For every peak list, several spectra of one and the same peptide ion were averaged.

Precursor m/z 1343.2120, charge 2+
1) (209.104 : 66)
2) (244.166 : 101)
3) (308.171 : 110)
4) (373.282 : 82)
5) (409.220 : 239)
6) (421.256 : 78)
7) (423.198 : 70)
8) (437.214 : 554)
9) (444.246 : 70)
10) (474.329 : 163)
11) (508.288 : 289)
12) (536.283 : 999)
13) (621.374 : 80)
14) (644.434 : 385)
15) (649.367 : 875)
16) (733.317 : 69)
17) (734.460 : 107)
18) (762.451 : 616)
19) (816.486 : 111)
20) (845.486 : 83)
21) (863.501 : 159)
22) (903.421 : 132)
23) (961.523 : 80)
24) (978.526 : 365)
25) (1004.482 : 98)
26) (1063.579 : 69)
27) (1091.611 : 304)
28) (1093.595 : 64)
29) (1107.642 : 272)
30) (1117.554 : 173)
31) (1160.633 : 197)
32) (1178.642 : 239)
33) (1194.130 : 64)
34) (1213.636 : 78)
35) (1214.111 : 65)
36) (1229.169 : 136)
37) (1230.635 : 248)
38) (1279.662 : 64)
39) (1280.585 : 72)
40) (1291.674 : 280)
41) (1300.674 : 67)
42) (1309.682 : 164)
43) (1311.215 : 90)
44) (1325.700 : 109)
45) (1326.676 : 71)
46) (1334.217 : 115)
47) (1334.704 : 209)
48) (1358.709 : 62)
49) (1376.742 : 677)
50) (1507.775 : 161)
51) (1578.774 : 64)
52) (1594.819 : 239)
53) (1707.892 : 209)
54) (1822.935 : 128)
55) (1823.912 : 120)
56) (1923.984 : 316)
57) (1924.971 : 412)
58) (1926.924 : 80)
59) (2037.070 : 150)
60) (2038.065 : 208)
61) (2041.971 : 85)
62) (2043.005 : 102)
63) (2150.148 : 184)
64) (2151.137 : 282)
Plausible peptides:
#1 LDAHVLITDLSMPGDKYGDGITLIK, very strong, 99%
Modified residues: none
Elemental formula: C120H197N29O38S
Share of listed intensity explained: 86%
Backbone bonds with an ion: 16 of 24
Stretches of unproven order: L1-D2, A3-H4, P13-D15, K16-Y17, G18-D19, G20-I21, I24-K25
Marked peaks:
  536.283 b5
  649.367 b6
  1376.742 y13
  762.451 b7
  437.214 b4
  1924.971 y18 13C
  644.434 y6
  978.526 b9
  1923.984 y18
  1091.611 b10
  508.288 a5
  2151.137 y20 13C
  1291.674 b12-H2O
  1107.642 y10
  1594.819 y15
  409.220 a4
  1178.642 b11
  1334.704 precursor-NH3(2+)
  1707.892 y16
  2038.065 y19 13C
  1160.633 b11-H2O
  2150.148 y20
  1309.682 b12
  474.329 y4
  1507.775 y14
  863.501 b8
  2037.070 y19
  1229.169 y23(2+)
  1822.935 y17
  1823.912 y17 13C
  1334.217 precursor-H2O(2+)
  816.486 y8
  308.171 internal AHV
  734.460 a7
  2043.005 b19 13C
  2041.971 b19
  845.486 b8-H2O
  373.282 y3
  621.374 a6
  961.523 y9-H2O
  1213.636 b23(2+)
  421.256 internal AHVL
  423.198 internal DAHV
  209.104 internal AH
  1578.774 b15

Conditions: The sample was taken from Escherichia coli. Fragmentation used: HCD.